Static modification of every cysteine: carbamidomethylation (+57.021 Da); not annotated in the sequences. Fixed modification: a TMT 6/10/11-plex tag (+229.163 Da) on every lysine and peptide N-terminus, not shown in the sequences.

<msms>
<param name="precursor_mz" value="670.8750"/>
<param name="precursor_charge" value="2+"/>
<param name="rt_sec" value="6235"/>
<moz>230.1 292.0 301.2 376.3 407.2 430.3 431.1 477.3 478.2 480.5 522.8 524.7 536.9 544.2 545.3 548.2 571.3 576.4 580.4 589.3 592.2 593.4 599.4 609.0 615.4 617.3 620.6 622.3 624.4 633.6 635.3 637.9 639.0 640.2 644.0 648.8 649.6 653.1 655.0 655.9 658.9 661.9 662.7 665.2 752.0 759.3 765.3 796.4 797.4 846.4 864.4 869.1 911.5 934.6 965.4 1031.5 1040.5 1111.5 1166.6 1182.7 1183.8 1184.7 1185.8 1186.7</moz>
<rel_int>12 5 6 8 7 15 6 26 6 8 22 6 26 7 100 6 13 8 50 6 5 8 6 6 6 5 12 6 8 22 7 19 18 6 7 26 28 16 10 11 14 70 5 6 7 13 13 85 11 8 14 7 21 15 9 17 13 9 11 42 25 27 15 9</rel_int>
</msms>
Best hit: AEDYGVTK (99%)
Intensity explained: 41%
Specificity: one end was not made by the enzyme
Explained peaks: y1 = 376.3 | y2 = 477.3 | y3 = 576.4 | y5 = 796.4 | y6 = 911.5 | y7 = 1040.5 | b1 = 301.2 | b2 = 430.3 | b3 = 545.3 | b5 = 765.3 | b6 = 864.4 | b7 = 965.4 | y4-H2O = 615.4 | b6-H2O = 846.4 | precursor-H2O(2+) = 661.9 | b2 M+1 = 431.1 | y2 M+1 = 478.2 | y5 M+1 = 797.4

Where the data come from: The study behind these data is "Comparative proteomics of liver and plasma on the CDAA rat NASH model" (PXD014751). This one is from Rattus norvegicus. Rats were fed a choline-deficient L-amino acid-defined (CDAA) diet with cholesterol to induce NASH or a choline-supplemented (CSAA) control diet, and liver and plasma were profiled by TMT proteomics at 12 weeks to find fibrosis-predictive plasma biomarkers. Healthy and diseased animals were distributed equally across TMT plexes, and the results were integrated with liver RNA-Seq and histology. Digested with trypsin. Instrument: Orbitrap Fusion Lumos, CID. Fragment tolerance: 0.5 m/z.